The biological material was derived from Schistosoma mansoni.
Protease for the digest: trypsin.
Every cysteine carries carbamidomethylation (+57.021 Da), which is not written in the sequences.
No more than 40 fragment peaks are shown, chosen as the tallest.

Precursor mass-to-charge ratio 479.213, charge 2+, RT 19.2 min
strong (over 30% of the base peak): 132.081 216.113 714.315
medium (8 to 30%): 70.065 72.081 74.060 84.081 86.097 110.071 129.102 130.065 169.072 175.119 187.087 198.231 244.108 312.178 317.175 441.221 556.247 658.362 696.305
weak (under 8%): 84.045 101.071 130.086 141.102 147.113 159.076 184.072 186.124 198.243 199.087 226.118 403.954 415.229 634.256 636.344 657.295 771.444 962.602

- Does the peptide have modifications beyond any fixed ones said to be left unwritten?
  None to report.

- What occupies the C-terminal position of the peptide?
  Arginine, i.e. R.

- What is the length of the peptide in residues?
  Peptide length = 8 residues.

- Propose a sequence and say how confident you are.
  {"GWGTDEHR": "99%"}

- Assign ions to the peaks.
  74.06 [immonium T]; 84.05 [immonium E-18]; 110.07 [immonium H]; 159.08 [GT internal]; 175.12 [y1]; 216.11 [a2]; 244.11 [b2]; 312.18 [y2]; 441.22 [y3]; 556.25 [y4]; 657.30 [y5]; 696.31 [y6-18]; 714.32 [y6]

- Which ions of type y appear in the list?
  y1, y2, y3, y4, y5 and y6.

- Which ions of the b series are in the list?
  b2.

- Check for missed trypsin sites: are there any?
  Count: 0.

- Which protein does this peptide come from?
  Annexin (A0A3Q0KHN3), residues 41 to 48; it is shared, with other genes numbering 1.